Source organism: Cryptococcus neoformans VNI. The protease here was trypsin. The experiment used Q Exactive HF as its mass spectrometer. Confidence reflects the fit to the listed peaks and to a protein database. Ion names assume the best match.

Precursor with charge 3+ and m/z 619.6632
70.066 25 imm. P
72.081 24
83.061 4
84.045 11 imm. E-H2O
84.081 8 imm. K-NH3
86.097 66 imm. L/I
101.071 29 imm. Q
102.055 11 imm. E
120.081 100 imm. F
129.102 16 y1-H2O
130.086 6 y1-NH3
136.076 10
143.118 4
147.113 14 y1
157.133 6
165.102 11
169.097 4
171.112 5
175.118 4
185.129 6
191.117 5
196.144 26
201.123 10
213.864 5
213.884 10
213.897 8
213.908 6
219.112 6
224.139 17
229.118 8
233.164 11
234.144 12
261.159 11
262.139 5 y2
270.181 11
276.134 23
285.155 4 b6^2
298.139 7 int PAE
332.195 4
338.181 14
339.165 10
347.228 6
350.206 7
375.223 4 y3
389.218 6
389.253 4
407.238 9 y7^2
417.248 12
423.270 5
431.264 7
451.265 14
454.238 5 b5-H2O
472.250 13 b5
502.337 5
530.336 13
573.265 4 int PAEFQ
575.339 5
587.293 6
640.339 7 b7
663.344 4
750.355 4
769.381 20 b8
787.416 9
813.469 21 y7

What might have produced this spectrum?
KANSAPAEFQPLDLLDK [high, 99%]

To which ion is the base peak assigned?
mz=120.081; ion=imm. F; description=the immonium ion of phenylalanine